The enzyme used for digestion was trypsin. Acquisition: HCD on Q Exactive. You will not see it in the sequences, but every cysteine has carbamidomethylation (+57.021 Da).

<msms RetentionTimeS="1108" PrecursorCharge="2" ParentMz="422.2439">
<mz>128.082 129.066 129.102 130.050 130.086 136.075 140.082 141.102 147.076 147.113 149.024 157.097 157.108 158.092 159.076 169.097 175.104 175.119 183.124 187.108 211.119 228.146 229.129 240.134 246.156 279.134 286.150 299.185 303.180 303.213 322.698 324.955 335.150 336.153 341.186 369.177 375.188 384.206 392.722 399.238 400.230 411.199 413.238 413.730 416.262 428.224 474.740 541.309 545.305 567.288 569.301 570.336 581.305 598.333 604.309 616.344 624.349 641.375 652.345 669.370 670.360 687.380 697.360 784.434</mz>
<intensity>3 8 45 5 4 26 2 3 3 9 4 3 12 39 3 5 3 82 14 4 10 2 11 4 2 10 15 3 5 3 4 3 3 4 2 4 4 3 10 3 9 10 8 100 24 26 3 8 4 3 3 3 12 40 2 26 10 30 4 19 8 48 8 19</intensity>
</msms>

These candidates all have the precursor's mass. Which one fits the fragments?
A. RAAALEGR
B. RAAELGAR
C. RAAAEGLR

Option: B; peptide: RAAELGAR.

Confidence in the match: confident
Annotated peaks: 175.119 = y1 +R | 246.156 = y2 +A | 303.180 = y3 +G | 416.262 = y4 +L | 545.305 = y5 +E | 616.344 = y6 +A | 687.380 = y7 +A | 228.146 = b2 +RA | 299.185 = b3 +A | 428.224 = b4 +E | 541.309 = b5 +L | 598.333 = b6 +G | 669.370 = b7 +A | 157.108 = y1-H2O | 158.092 = y1-NH3 | 229.129 = y2-NH3 | 286.150 = y3-NH3 | 399.238 = y4-NH3 | 670.360 = y7-NH3 | 211.119 = b2-NH3 | 411.199 = b4-NH3 | 581.305 = b6-NH3 | 652.345 = b7-NH3 | 400.230 = a4 | 570.336 = a6 | 641.375 = a7 | 413.238 = p-H2O++ | 413.730 = p-NH3++ | 129.066 = internal GA